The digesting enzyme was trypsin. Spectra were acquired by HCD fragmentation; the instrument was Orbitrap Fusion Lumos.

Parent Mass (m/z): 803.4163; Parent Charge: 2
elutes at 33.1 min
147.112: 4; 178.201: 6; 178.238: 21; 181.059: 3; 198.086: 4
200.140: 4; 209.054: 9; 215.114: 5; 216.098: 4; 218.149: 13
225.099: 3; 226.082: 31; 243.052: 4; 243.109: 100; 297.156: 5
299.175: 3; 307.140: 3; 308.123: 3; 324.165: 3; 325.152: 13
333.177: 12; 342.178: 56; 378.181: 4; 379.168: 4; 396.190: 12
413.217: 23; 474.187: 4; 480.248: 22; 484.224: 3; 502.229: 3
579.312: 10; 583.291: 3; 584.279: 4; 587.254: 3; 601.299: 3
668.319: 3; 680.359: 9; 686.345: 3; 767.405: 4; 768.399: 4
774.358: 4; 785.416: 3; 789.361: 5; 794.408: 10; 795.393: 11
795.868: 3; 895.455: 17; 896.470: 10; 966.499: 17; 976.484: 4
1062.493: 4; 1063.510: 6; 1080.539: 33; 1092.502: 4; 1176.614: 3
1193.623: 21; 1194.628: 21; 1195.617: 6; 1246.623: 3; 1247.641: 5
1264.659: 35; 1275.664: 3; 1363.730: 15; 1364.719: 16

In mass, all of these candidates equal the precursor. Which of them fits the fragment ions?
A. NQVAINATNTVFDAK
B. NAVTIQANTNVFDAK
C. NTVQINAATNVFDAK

A = NQVAINATNTVFDAK. Ion matches (b and y): 16 for A, 6 for B and 7 for C.

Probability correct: 0.99
Fragment assignments: 147.112 y1+, 218.149 y2+, 333.177 y3+, 480.248 y4+, 579.312 y5+, 680.359 y6+, 794.408 y7+, 895.455 y8+, 966.499 y9+, 1080.539 y10+, 1193.623 y11+, 1264.659 y12+, 1363.730 y13+, 243.109 b2+, 342.178 b3+, 413.217 b4+, 200.140 y2-H2O+, 1063.510 y10-NH3+, 1247.641 y12-NH3+, 225.099 b2-H2O+, 226.082 b2-NH3+, 324.165 b3-H2O+, 325.152 b3-NH3+, 396.190 b4-NH3+, 795.393 b8-NH3+, 215.114 a2+, 198.086 int. TN-H2O, 216.098 int. TN, 1194.628 y11+ iso1